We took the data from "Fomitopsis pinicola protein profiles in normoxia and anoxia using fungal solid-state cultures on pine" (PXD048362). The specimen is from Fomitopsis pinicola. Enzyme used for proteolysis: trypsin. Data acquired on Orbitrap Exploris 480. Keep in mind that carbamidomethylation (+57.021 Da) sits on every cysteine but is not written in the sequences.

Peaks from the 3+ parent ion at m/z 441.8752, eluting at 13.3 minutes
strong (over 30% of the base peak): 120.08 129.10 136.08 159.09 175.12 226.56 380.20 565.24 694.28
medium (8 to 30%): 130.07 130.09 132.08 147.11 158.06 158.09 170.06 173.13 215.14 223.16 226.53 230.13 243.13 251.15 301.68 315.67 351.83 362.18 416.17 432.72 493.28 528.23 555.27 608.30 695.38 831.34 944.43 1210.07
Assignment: HLEIHECTER (0.99)
Mods: only the fixed ones
Chemical formula: C54H86N18O19S
Calculated mass: 1322.6037 Da
Precursor error: +0.0 ppm
Explained intensity: 34%
Bonds covered: 6 of 9
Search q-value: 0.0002
Observed mass: 1322.604 Da
Interpreted peaks: 158.09 (y1-NH3) | 175.12 (y1) | 223.16 (a2) | 251.15 (b2) | 315.67 (b5 2+) | 362.18 (b3-H2O) | 380.20 (b3) | 416.17 (y6 2+) | 493.28 (b4) | 528.23 (y8-H2O 2+) | 565.24 (y4) | 694.28 (y5) | 831.34 (y6) | 944.43 (y7)